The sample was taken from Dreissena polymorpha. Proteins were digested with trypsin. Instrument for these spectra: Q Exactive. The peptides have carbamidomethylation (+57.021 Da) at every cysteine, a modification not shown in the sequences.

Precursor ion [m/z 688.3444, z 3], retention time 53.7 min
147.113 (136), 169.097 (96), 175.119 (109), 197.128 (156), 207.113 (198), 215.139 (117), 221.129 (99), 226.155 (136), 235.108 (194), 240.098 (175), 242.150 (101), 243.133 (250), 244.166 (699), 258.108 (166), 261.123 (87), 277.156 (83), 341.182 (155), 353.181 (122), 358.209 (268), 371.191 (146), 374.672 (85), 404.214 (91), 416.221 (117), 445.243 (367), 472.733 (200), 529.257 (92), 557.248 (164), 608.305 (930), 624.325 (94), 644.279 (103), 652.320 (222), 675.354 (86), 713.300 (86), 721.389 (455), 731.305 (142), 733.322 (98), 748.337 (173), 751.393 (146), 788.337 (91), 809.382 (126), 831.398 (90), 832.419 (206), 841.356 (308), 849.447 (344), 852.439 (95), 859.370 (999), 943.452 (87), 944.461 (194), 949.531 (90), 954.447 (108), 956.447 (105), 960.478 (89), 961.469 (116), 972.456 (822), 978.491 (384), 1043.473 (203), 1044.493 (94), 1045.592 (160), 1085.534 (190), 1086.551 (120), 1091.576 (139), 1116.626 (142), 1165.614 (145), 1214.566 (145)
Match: AGAGYHSSQILEQIYSNPK 0.99
Theoretical neutral mass: 2062.0120 Da
Precursor error: -0.3 ppm
Share of listed intensity explained: 69%
Protein match: SAM-dependent MTase RsmB/NOP-type domain-containing protein (DPMN_175301, A0A9D4IH51)
Protein positions: 182-200
Fragment matches:
147.113 136 y1+
169.097 96 n/a
175.119 109 n/a
197.128 156 n/a
207.113 198 n/a
215.139 117 int LE-CO
221.129 99 n/a
226.155 136 y2-H2O+
235.108 194 n/a
240.098 175 int EQ-H2O
242.150 101 int QI
243.133 250 int LE
244.166 699 y2+
258.108 166 int EQ
261.123 87 n/a
277.156 83 int IY
341.182 155 y3-NH3+
353.181 122 int LEQ-H2O
358.209 268 y3+
371.191 146 int LEQ
374.672 85 n/a
404.214 91 n/a
416.221 117 y7-H2O++
445.243 367 y4+
472.733 200 n/a
529.257 92 n/a
557.248 164 b6+
608.305 930 y5+
624.325 94 n/a
644.279 103 b7+
652.320 222 n/a
675.354 86 n/a
713.300 86 b8-H2O+
721.389 455 y6+
731.305 142 b8+
733.322 98 n/a
748.337 173 n/a
751.393 146 n/a
788.337 91 n/a
809.382 126 n/a
831.398 90 n/a
832.419 206 y7-NH3+
841.356 308 b9-H2O+
849.447 344 y7+
852.439 95 n/a
859.370 999 b9+
943.452 87 n/a
944.461 194 a10+
949.531 90 n/a
954.447 108 b10-H2O+
956.447 105 n/a
960.478 89 y8-H2O+
961.469 116 y8-NH3+
972.456 822 b10+
978.491 384 y8+
1043.473 203 n/a
1044.493 94 n/a
1045.592 160 n/a
1085.534 190 b11+
1086.551 120 n/a
1091.576 139 y9+
1116.626 142 n/a
1165.614 145 n/a
1214.566 145 n/a